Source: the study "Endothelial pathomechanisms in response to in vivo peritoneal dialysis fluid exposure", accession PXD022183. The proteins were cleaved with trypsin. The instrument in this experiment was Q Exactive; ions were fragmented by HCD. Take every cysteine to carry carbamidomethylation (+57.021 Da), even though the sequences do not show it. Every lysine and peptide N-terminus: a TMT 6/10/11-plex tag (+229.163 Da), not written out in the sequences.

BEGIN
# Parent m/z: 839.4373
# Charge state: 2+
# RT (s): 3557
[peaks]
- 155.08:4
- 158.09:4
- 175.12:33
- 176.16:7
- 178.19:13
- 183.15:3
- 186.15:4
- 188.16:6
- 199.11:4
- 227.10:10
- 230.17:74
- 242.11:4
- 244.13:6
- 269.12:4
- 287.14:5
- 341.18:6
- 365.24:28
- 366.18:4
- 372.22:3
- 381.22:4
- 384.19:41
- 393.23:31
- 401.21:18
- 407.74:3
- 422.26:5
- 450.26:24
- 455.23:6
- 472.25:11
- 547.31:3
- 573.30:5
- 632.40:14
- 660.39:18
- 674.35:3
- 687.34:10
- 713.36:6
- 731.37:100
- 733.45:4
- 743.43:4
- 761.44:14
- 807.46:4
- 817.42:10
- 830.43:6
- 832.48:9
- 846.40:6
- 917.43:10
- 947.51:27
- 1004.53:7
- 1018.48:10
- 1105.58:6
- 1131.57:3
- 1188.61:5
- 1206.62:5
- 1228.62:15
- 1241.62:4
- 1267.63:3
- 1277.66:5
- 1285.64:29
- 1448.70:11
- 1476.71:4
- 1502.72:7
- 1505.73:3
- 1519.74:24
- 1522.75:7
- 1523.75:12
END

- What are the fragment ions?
  175.12,y1+
401.21,y3+
472.25,y4+
573.30,y5+
674.35,y6+
731.37,y7+
846.40,y8+
917.43,y9+
1018.48,y10+
1131.57,y11+
1228.62,y12+
1285.64,y13+
393.23,b1+
450.26,b2+
547.31,b3+
660.39,b4+
761.44,b5+
832.48,b6+
947.51,b7+
1004.53,b8+
1105.58,b9+
1206.62,b10+
1277.66,b11+
158.09,y1-NH3+
287.14,y2-NH3+
384.19,y3-NH3+
455.23,y4-NH3+
713.36,y7-H2O+
1267.63,y13-H2O+
743.43,b5-H2O+
1188.61,b10-H2O+
365.24,a1+
422.26,a2+
632.40,a4+
733.45,a5+
830.43,precursor-H2O++
155.08,internal-GP
199.11,internal-PE-CO
227.10,internal-PE
230.17,intact tag

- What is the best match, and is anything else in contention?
  1. YGPLTADGTTAPER | 99%